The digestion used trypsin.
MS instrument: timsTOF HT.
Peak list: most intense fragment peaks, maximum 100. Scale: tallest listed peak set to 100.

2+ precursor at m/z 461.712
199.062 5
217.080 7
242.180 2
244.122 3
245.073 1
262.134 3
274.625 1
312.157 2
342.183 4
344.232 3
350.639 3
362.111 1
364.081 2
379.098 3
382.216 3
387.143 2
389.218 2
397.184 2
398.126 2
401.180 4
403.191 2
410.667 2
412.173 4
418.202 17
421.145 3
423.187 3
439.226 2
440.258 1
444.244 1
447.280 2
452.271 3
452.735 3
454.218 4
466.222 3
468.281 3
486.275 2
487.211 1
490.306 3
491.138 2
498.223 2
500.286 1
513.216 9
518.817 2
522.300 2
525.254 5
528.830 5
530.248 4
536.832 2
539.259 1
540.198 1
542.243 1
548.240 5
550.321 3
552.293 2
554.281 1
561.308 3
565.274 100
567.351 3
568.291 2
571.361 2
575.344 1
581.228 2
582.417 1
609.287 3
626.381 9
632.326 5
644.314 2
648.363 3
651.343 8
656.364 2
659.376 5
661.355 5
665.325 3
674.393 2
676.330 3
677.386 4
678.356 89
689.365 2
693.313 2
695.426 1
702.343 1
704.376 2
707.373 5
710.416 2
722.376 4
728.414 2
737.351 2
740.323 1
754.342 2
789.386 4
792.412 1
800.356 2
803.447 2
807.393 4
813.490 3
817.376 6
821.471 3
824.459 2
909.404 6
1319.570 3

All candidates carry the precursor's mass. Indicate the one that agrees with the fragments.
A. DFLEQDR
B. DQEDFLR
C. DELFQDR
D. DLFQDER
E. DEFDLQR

Chosen: C (DELFQDR). Matches among the b and y ions: 2 for A, 1 for B, 5 for C, 1 for D and 3 for E.

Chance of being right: 0.95
Assignments: 565.274 [y4]; 678.356 [y5]; 418.202 [y3]; 217.080 [a2]; 548.240 [y4-NH3]; 401.180 [y3-NH3]; 789.386 [y6-H2O]; 807.393 [y6]; 389.218 [internal LFQ]; 274.625 [y4-NH3++]; 487.211 [b4-H2O]; 245.073 [b2]